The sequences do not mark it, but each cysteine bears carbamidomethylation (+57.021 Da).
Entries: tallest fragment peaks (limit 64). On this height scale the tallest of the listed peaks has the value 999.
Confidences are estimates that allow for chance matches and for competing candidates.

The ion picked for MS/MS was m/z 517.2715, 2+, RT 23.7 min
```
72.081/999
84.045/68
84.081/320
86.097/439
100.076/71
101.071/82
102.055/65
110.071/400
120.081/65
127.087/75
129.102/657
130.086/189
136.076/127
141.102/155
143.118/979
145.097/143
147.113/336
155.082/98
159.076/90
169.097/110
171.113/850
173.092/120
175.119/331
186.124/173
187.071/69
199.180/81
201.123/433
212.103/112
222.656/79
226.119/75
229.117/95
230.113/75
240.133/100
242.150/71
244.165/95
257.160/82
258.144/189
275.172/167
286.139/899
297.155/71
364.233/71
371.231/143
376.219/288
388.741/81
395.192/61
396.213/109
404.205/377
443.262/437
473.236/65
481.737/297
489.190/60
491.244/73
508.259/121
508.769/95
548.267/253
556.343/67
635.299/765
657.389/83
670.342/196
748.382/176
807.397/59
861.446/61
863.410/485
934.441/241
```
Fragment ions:
84.045  imm(Q-NH3)
84.081  imm(K-NH3)
86.097  imm(L/I)
101.071  imm(Q)
129.102  y1-H2O
130.086  y1-NH3
145.097  a2
147.113  y1
155.082  b2-H2O
173.092  b2
212.103  b3-H2O
230.113  b3
257.160  y2-H2O
258.144  y2-NH3
275.172  y2
443.262  y4
473.236  y9-NH3²⁺
508.259  parent-H2O²⁺
556.343  y5
657.389  y6
861.446  y8
Top hit: ATGM(ox)TLPAQK, probability 99%
Precursor error: +1.0 ppm
Cleavages seen: 7 of 9
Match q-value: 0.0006
Measured neutral mass: 1032.528 Da
Order taken from the database: A1-T2, P7-A8

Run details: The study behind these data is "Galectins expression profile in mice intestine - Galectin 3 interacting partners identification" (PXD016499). This sample is of Mus musculus origin. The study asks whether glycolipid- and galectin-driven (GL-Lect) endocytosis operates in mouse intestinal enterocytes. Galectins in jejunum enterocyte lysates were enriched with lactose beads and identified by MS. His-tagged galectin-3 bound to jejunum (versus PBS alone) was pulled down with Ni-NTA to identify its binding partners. The sample: strain: C57BL/6; material: jejunum enterocytes. The protease here was trypsin. Precursor fragmentation: HCD.